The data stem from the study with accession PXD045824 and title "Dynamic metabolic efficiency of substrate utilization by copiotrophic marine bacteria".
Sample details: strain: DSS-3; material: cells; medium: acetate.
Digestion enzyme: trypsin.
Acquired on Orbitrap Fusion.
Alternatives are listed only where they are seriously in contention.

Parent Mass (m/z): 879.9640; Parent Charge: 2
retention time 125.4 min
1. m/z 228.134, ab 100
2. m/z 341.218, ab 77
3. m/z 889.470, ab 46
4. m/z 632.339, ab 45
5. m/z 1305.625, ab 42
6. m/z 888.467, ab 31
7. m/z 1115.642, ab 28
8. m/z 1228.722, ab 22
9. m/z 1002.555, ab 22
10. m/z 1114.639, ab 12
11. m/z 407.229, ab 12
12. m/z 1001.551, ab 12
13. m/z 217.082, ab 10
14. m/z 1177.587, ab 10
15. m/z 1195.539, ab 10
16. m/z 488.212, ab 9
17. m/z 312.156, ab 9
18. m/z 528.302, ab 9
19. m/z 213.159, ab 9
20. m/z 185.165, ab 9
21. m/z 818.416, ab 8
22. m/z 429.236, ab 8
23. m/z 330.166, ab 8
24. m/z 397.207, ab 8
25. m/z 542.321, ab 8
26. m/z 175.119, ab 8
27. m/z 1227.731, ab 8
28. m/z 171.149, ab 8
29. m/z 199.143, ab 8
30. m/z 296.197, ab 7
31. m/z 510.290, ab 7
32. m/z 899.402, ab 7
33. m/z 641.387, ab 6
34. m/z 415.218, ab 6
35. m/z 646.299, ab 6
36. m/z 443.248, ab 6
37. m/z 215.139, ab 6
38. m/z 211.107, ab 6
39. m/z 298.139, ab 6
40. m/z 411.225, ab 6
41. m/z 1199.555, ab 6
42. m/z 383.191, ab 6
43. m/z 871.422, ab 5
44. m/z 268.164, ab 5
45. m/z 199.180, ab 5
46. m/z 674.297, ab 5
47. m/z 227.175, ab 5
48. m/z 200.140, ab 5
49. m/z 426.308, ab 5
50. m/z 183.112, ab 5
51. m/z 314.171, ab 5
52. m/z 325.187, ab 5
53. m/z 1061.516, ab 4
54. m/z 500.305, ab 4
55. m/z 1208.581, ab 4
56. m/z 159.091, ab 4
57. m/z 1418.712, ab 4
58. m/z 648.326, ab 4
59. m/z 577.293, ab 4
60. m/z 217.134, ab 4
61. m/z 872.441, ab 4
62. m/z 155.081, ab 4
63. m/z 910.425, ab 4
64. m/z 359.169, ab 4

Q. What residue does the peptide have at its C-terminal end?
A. Lysine, i.e. K.

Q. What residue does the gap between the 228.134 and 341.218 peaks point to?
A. With a residue mass of 113.084, leucine or isoleucine (L/I) matches the gap of 113.084.

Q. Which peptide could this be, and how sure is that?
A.
* INLIPFNEWPGAPYK (confident)

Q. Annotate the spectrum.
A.
155.081,PG internal
159.091,immonium W
199.180,LI-CO internal
200.140,a2
211.107,b2-NH3
227.175,LI internal
228.134,b2
341.218,b3
359.169,PFN internal
407.229,y3
488.212,PFNE internal
632.339,y6
674.297,PFNEW internal
818.416,y7
1208.581,y10
1305.625,y11
1418.712,y12

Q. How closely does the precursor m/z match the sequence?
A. With a calculated m/z of 879.9643, the error comes to -0.4 ppm.